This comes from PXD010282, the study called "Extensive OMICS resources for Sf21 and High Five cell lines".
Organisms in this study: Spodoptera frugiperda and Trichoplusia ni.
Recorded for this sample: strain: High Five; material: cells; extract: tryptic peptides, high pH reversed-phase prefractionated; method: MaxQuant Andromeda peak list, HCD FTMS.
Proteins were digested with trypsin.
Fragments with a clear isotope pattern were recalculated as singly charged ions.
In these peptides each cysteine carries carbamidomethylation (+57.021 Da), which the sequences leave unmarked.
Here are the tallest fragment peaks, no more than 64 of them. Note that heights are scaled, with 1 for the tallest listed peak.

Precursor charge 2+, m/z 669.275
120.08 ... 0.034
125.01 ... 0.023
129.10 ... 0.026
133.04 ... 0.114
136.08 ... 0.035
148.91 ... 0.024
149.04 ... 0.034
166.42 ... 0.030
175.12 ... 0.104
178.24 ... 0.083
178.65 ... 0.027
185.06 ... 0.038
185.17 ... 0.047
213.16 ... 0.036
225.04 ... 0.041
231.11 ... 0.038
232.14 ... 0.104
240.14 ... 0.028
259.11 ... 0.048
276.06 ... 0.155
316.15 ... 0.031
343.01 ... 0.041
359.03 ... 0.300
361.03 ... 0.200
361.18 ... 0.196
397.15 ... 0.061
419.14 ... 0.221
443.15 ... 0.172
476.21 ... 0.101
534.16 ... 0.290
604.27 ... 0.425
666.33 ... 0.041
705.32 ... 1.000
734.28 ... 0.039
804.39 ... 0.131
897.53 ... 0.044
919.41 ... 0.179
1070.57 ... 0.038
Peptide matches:
* [-17.0265]-QFCDVTGADEGR, 99%
PTMs: cyclisation to pyroglutamate on the N-terminus
Elemental formula: C54H80N16O22S
Intensity explained: 70%
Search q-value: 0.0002
Neutral mass: 1336.535 Da
Fragment ions:
175.12  y1+
232.14  y2+
361.18  y3+
476.21  y4+
604.27  y6+
705.32  y7+
804.39  y8+
919.41  y9+
259.11  b2+
419.14  b3+
534.16  b4+
734.28  b6+
231.11  a2+
276.06  int. CD
316.15  int. DVT
120.08  imm(F)
133.04  imm(C(cam))